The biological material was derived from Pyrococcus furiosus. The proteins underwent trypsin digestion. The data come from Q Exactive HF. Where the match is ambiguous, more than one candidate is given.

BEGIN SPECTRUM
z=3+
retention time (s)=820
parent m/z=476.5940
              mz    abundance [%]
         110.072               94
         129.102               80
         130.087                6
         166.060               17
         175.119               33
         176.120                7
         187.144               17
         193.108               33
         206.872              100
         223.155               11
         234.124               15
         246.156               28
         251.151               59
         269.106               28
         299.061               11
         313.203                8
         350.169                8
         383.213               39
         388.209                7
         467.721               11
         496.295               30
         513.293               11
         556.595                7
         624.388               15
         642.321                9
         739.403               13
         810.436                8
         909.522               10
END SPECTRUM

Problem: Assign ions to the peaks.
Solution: y1+ +R at 175.119, y2+ +A at 246.156, y3+ +H at 383.213, y4+ +I at 496.295, y5+ +K at 624.388, y8+ +VAD at 909.522, b2+ +LH at 251.151, b3+ +H at 388.209, a2+ at 223.155, internal HM at 269.106, immonium H at 110.072

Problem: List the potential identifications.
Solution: LHHMVADKIHAR
ID confidence: near certain
Could also be: none

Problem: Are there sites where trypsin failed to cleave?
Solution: Missed cleavage count: 1; located after K8.